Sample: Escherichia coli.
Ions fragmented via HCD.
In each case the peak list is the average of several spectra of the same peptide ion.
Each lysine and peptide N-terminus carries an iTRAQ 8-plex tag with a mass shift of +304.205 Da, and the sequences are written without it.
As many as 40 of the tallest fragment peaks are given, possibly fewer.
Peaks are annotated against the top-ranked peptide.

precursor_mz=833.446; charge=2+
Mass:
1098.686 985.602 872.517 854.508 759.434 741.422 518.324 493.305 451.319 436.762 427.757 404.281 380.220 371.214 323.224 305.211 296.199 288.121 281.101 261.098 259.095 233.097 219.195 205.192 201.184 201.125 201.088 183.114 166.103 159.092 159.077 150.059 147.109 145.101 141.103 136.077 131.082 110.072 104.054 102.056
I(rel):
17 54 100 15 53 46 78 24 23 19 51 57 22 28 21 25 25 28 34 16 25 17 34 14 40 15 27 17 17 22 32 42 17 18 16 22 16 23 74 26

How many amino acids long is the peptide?
A total of 13 residues.

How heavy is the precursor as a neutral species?
Result 1664.877 Da; calc: (m/z − 1.00728) × 2.

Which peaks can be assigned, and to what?
102.056 is E immonium, 104.054 is M immonium, 131.082 is internal-SA-28, 150.059 is y1, 159.077 is internal-SA, 183.114 is internal-SI-18, 201.088 is internal-AE, 201.125 is internal-SI, 281.101 is y2, 288.121 is internal-SAE, 305.211 is tag ion, 404.281 is b1, 518.324 is b2, 741.422 is b5-18, 759.434 is b5, 854.508 is b6-18, 872.517 is b6, 985.602 is b7, 1098.686 is b8

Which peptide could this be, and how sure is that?
1) VNPGSIILSAEMM (99%)

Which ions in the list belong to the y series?
y1 and y2.

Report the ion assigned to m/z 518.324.
The m/z 518.324 peak is b2, meaning the first 2 residues (VN), charge 1+.

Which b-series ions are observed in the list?
b1, b2, b5, b6, b7 and b8.